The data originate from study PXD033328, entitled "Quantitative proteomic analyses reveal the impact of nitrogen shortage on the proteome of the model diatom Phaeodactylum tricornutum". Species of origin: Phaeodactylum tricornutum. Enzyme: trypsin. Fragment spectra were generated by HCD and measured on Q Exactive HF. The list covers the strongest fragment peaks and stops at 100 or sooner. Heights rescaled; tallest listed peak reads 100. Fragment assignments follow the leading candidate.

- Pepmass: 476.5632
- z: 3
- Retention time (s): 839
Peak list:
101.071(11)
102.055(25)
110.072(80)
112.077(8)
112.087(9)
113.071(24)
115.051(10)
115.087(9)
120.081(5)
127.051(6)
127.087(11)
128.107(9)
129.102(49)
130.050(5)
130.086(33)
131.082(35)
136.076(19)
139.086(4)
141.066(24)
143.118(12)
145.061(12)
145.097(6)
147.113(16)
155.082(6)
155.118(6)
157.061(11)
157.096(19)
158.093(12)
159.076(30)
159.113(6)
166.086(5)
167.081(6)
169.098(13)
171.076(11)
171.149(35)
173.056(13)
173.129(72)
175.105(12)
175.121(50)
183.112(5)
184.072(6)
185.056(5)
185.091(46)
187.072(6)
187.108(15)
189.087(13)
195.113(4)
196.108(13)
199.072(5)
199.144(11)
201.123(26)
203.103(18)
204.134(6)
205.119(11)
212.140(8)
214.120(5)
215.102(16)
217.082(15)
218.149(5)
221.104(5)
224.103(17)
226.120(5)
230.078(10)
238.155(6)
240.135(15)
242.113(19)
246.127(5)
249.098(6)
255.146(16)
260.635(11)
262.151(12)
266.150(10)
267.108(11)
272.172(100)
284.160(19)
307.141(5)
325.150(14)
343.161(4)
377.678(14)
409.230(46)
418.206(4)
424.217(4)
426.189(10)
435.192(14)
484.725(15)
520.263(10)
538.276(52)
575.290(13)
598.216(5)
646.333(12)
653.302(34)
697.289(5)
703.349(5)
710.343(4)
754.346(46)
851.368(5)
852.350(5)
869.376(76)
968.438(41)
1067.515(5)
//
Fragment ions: {"175.121": "y(1)", "272.172": "y(2)", "409.230": "y(3)", "205.119": "y(3)^2", "538.276": "y(4)", "653.302": "y(5)", "754.346": "y(6)", "377.678": "y(6)^2", "869.376": "y(7)", "435.192": "y(7)^2", "968.438": "y(8)", "484.725": "y(8)^2", "1067.515": "y(9)", "159.076": "b(2)", "158.093": "y(1)-NH3", "255.146": "y(2)-NH3", "520.263": "y(4)-H2O", "260.635": "y(4)-H2O^2", "851.368": "y(7)-H2O", "852.350": "y(7)-NH3", "426.189": "y(7)-H2O^2", "141.066": "b(2)-H2O", "242.113": "b(3)-H2O", "343.161": "b(4)-H2O", "131.082": "a(2)", "171.149": "internal-VV-CO", "173.129": "internal-TV-CO", "183.112": "internal-TV-H2O", "185.091": "internal-TT-H2O", "187.108": "internal-VD-CO", "189.087": "internal-DT-CO", "199.072": "internal-DT-H2O", "199.144": "internal-VV", "201.123": "internal-TV", "203.103": "internal-TT", "215.102": "internal-VD", "217.082": "internal-DT", "249.098": "internal-EH-H2O", "267.108": "internal-EH", "102.055": "imm E", "110.072": "imm H", "112.087": "imm R-NH3"}
Top candidate: GTTTVVDTDEHPR [99%]
Chemical formula: C58H94N18O24
Cleavages seen: 10 of 12
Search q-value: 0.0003
Source protein: Acetyl-CoA C-acyltransferase (PTTT1_LOCUS10789, A0A8J9T852)
Protein's organism: Phaeodactylum tricornutum
Observed mass: 1426.668 Da